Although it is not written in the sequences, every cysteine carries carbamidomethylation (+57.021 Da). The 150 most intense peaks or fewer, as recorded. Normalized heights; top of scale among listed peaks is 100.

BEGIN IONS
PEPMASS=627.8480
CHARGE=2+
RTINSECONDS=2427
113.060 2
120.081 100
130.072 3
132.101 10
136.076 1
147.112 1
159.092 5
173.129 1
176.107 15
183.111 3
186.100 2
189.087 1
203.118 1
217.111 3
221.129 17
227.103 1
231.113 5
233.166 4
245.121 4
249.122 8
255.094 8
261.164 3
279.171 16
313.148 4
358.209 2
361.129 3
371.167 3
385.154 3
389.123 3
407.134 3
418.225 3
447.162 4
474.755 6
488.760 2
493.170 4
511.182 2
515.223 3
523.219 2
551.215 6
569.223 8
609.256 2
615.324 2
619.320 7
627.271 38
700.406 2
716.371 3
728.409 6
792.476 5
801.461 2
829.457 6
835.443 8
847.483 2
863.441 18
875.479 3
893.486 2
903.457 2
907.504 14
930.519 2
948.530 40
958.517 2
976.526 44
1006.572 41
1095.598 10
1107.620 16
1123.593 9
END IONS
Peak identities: {"120.081": "immonium F", "132.101": "y1", "221.129": "a2", "231.113": "b2-H2O", "249.122": "b2", "279.171": "y2", "358.209": "PFL internal", "619.320": "b5", "716.371": "b6", "792.476": "y6", "835.443": "a7", "863.441": "b7", "907.504": "y7", "948.530": "a8", "958.517": "b8-H2O", "976.526": "b8", "1006.572": "y8", "1095.598": "a9", "1107.620": "y9", "1123.593": "b9"}
Possible identities:
1. FTVDRPFLFL [99%]
Mods: none
Error: +0.5 ppm
Cleavages seen: 9 of 9
Protein: Heparin cofactor 2 (SERPIND1, P05546)
Protein positions: 469-478
Taxon: Homo sapiens
Stretches of unproven order: none

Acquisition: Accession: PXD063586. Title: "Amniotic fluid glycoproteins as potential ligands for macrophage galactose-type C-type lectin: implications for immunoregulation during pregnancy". The sample is from Homo sapiens. enzyme=trypsin. Tandem mass spectra were obtained on Orbitrap Exploris 480.